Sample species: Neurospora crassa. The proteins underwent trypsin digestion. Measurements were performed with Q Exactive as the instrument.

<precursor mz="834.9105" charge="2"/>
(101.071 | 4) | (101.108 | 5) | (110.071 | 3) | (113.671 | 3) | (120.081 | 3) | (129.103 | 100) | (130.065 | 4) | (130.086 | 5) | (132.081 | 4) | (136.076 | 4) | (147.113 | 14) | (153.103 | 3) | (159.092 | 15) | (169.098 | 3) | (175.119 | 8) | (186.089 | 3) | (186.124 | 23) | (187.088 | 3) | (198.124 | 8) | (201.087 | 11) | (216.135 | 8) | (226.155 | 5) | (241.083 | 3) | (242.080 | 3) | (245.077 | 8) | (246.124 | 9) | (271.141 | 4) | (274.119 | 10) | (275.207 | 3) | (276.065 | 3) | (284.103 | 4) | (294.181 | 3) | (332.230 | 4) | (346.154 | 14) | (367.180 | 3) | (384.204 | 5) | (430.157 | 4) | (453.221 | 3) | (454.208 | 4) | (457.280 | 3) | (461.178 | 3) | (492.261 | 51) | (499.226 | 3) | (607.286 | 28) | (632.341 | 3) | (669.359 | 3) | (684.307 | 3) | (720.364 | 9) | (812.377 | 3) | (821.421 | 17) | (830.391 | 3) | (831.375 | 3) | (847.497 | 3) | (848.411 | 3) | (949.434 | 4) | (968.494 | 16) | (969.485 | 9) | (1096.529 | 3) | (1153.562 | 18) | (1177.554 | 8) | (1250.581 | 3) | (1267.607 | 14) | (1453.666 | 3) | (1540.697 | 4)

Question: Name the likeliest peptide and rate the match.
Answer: KSWNGQFTIDC(+57.02)GKK - 99%

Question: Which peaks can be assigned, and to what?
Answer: Q immonium at 101.071, a1 at 101.108, F immonium at 120.081, y1-H2O at 129.103, y1-NH3 at 130.086, y1 at 147.113, W immonium at 159.092, int(GQ) at 186.089, int(GK) at 186.124, b2-H2O at 198.124, b2 at 216.135, int(SW-CO) at 246.124, int(SW) at 274.119, y2 at 275.207, int(DC(+57.02)) at 276.065, y3 at 332.230, int(C(+57.02)GK) at 346.154, b3-H2O at 384.204, int(DC(+57.02)GK) at 461.178, y4 at 492.261, b4-NH3 at 499.226, y5 at 607.286, b6-NH3 at 684.307, y6 at 720.364, y7 at 821.421, b7-H2O at 830.391, b7-NH3 at 831.375, b7 at 848.411, b8 at 949.434, y8 at 968.494, y9 at 1096.529, y10 at 1153.562, b10 at 1177.554, y11-NH3 at 1250.581, y11 at 1267.607, y12 at 1453.666, y13 at 1540.697

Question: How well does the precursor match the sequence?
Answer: Error -1.5 ppm vs. calculated m/z 834.9118.